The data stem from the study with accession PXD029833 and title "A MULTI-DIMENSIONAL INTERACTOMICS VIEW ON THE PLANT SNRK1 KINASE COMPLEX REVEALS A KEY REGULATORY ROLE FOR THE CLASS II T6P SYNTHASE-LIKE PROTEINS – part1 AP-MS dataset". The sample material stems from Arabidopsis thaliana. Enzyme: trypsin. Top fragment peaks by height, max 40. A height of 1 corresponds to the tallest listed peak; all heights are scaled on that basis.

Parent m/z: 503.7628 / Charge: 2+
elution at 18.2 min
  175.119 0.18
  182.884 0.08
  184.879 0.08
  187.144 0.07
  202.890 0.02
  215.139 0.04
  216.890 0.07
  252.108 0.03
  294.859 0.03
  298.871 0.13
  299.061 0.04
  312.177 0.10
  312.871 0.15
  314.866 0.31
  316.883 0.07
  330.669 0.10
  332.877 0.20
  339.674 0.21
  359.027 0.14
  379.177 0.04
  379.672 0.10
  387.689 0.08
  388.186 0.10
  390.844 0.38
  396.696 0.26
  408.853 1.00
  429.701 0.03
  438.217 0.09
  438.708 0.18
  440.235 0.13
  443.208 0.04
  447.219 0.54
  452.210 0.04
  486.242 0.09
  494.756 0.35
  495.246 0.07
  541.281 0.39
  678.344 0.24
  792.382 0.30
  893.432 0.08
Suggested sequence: ITNHTQHR (prob. 0.99)
Share of listed intensity explained: 54%; Cleavages seen: 7 of 7; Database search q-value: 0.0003; Neutral mass: 1005.511 Da; Residues whose order the peaks leave open: none
Identified fragments: 447.219 y7++, 541.281 y4, 494.756 prec-H2O++, 792.382 y6, 396.696 y6++, 678.344 y5, 339.674 y5++, 175.119 y1, 438.708 y7-NH3++, 440.235 y3, 388.186 y6-NH3++, 312.177 y2, 330.669 y5-H2O++, 438.217 y7-H2O++, 893.432 y7, 387.689 y6-H2O++, 187.144 a2, 495.246 prec-NH3++, 215.139 b2, 252.108 internal-NH